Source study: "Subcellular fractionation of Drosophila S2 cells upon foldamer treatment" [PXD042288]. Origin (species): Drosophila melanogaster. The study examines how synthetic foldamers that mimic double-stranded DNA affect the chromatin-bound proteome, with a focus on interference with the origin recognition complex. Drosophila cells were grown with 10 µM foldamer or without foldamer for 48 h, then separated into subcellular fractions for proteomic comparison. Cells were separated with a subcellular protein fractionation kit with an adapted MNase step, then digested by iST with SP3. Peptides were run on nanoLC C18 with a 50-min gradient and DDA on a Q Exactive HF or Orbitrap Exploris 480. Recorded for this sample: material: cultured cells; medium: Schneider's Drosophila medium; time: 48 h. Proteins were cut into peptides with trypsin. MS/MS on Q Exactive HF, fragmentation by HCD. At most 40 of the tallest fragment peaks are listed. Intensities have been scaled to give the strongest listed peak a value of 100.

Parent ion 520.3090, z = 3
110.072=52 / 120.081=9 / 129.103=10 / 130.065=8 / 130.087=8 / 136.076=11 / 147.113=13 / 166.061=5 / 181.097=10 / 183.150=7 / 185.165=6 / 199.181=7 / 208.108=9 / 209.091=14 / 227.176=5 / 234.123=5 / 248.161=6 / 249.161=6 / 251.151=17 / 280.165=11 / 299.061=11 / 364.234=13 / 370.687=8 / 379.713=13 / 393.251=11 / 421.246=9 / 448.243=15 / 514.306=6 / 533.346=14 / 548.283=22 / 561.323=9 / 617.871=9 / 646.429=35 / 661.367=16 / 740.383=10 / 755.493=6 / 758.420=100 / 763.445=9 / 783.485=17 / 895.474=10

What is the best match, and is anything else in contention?
QPVLLLHPLGGWTK
Posterior probability: 99%

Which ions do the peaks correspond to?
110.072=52 [immonium H] / 120.081=9 [unknown] / 129.103=10 [y1-H2O] / 130.065=8 [unknown] / 130.087=8 [y1-NH3] / 136.076=11 [unknown] / 147.113=13 [y1] / 166.061=5 [unknown] / 181.097=10 [unknown] / 183.150=7 [unknown] / 185.165=6 [unknown] / 199.181=7 [internal LL-CO] / 208.108=9 [b2-H2O] / 209.091=14 [b2-NH3] / 227.176=5 [internal LL] / 234.123=5 [unknown] / 248.161=6 [y2] / 249.161=6 [unknown] / 251.151=17 [internal LH] / 280.165=11 [unknown] / 299.061=11 [unknown] / 364.234=13 [internal LLH] / 370.687=8 [unknown] / 379.713=13 [y7^2+] / 393.251=11 [unknown] / 421.246=9 [b4-NH3] / 448.243=15 [y8^2+] / 514.306=6 [precursor-H2O^3+] / 533.346=14 [b5-H2O] / 548.283=22 [y5] / 561.323=9 [y10^2+] / 617.871=9 [y11^2+] / 646.429=35 [b6-H2O] / 661.367=16 [y6] / 740.383=10 [unknown] / 755.493=6 [unknown] / 758.420=100 [y7] / 763.445=9 [unknown] / 783.485=17 [b7-H2O] / 895.474=10 [y8]

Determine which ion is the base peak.
The peak at m/z 758.420 is the ion y7, which here means the last 7 residues (PLGGWTK), charge 1+.